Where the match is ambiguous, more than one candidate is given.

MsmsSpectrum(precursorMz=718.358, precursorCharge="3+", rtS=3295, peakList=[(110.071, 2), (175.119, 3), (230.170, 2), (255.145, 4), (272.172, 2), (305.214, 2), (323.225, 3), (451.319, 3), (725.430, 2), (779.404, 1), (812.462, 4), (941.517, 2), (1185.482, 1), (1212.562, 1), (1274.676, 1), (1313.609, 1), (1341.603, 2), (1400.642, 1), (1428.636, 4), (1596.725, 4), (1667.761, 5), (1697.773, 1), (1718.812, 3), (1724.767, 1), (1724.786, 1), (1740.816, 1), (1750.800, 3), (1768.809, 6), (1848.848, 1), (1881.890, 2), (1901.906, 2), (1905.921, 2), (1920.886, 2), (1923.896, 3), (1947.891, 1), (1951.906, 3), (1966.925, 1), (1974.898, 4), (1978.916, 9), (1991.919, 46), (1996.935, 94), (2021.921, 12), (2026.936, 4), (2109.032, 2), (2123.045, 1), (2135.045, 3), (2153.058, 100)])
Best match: (+304.21)-GLC(+57.02)SGPGAGEESPAATLPR, carrying a sodium ion in place of a proton (+21.982 Da) at an undetermined site (prob. 0.90)
Protein match: Membrane-associated progesterone receptor component 2 (Pgrmc2, Q5XIU9)
Protein positions: 73-91
Organism: Rattus norvegicus
Observed mass: 2152.052 Da
Labelled peaks: y1 175.119, y2-NH3 255.145, y2 272.172, cleaved tag 305.214, y7 725.430, b5 779.404, y8 812.462, b10 1212.562, a11 1313.609, b11 1341.603, a12 1400.642, b12 1428.636, b14 1596.725, b15 1667.761, a16 1740.816, b16-H2O 1750.800, b16 1768.809, b17 1881.890, prec 2153.058

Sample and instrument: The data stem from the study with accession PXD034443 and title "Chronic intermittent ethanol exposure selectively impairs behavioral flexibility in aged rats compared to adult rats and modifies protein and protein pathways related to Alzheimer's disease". Sample from Rattus norvegicus. Experimental condition: material: hippocampus; time: young adult (8 weeks old at start); tmt mix: ethanol gavage and water gavage rats; fraction: 18. Digest: trypsin. The measurements were made on Q Exactive HF.